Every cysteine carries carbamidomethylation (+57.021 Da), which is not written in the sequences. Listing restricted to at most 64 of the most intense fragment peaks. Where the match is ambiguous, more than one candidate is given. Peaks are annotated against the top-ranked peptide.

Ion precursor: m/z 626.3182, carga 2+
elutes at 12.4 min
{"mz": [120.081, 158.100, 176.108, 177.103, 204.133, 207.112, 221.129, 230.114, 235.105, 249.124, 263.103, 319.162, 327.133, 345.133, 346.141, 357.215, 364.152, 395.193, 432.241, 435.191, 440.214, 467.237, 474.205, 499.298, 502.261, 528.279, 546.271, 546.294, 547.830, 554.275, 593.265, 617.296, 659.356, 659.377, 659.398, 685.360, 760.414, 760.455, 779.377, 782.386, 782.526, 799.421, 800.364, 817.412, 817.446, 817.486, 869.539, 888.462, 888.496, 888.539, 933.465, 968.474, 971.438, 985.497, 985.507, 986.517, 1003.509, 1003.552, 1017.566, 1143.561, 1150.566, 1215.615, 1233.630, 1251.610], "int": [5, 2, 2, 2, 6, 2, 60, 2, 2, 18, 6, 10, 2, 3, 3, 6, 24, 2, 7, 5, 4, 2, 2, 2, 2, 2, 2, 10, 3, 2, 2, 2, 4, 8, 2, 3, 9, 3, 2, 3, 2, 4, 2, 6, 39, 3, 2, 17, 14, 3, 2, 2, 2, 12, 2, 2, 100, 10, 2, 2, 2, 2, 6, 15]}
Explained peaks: 120.081 -> immonium F; 204.133 -> y2; 221.129 -> a2; 230.114 -> internal-AGT; 249.124 -> b2; 263.103 -> internal-FD; 319.162 -> y3; 346.141 -> b3-H2O; 364.152 -> b3; 432.241 -> y4; 435.191 -> b4; 474.205 -> b5-H2O; 502.261 -> y10++; 528.279 -> y5-H2O; 546.294 -> y5; 593.265 -> b6; 659.377 -> y6; 760.414 -> y7; 799.421 -> y8-H2O; 817.446 -> y8; 888.462 -> y9; 933.465 -> b9; 985.497 -> y10-H2O; 1003.509 -> y10; 1150.566 -> y11
Best match: TFDAGTLNLDGK
Match confidence: 0.99
Other contenders: none
Explained intensity: 73%
Neutral mass: 1250.622 Da
Order not fixed by the main ion series: G11-K12

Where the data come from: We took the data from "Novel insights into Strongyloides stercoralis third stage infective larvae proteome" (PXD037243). Material from Strongyloides stercoralis was analysed. 10,000 iL3 lysed in RapiGest/TEAB with sonication; reduced (TCEP), alkylated (iodoacetamide), trypsin-digested, C18 cleanup. Micro-LC (Halo C18) and nano-LC (PepMap C18) with TripleTOF 5600+ DDA; searched with ProteinPilot/Mascot against S. stercoralis UniProt. The sample: material: infective third-stage larvae (iL3); time: 3 days agar plate culture; extract: RapiGest SF in TEAB lysate, tryptic digest. Digestion enzyme: trypsin. MS used: TripleTOF 5600.